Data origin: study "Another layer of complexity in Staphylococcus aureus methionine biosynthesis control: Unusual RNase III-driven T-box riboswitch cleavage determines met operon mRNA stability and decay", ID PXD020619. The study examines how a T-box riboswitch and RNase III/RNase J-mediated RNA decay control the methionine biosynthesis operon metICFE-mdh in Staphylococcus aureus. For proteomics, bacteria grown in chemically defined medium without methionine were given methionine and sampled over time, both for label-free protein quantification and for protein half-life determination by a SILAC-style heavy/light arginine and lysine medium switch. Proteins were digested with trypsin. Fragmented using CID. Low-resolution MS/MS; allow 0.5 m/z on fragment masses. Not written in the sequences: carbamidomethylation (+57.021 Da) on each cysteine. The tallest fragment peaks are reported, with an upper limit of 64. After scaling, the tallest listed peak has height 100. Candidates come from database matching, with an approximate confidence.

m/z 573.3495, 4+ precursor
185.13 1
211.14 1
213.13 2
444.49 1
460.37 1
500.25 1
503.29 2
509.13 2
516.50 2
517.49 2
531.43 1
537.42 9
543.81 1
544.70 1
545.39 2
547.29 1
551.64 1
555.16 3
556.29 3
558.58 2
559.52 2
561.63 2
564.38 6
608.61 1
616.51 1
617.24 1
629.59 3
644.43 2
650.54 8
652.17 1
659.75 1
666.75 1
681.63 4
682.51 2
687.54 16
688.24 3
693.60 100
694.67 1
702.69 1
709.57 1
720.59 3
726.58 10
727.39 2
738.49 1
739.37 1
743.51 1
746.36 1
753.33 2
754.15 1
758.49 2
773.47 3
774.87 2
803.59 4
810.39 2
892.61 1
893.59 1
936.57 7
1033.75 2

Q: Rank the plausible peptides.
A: LVETLK(+8.01)LDLIAGEEGLSK(+8.01)PIK(+8.01), 99%

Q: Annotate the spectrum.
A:
  537.42 y10 2+
  650.54 y18 3+
  726.58 y20 3+
  213.13 b2
  556.29 b5
  1033.75 b9
  687.54 y19-H2O 3+
  693.60 y19 3+ or b13-H2O 2+

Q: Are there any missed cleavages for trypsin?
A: No missed sites.

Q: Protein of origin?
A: HPr kinase/phosphorylase (hprK, A6QF68), residues 7 to 27.